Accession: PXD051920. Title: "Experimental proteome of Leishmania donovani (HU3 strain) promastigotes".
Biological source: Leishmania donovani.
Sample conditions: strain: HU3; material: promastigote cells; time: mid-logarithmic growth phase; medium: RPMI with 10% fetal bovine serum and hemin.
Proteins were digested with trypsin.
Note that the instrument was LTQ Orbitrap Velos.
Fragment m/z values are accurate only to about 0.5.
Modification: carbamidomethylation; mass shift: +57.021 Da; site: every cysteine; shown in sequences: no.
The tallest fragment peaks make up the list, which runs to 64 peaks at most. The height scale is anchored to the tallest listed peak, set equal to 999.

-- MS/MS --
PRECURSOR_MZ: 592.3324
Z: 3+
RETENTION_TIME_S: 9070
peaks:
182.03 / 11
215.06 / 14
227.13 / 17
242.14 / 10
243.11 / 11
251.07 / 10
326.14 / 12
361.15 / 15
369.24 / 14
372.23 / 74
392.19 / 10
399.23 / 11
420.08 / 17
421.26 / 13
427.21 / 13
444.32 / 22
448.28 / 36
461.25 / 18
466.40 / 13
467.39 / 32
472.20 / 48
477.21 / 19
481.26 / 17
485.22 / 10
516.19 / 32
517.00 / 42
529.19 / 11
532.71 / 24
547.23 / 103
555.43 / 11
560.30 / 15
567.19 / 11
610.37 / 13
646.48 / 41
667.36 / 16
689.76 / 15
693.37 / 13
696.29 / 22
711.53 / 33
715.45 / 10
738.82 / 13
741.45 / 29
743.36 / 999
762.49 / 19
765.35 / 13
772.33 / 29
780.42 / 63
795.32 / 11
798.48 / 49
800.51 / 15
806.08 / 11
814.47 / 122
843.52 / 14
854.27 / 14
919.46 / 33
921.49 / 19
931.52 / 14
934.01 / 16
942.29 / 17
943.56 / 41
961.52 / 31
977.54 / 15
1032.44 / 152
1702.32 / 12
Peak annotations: 743.36: y7+; 1032.44: b9+; 814.47: y8+; 547.23: y5+; 372.23: y7++; 780.42: b7-H2O+; 798.48: b7+; 472.20: b8-H2O++; 517.00: b9++; 943.56: b8-H2O+; 646.48: y6+; 448.28: y4+; 711.53: b6+; 961.52: b8+; 532.71: y10++
Candidate: IHFVLTSYAPVVSAE[Methyl]K
Estimated confidence: fairly confident, 85%
Modified residues: methylation on E15
Monoisotopic mass: 1773.9665 Da
Bonds covered: 7 of 15
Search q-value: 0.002
Residues whose order the peaks leave open: I1-T6, S13-K16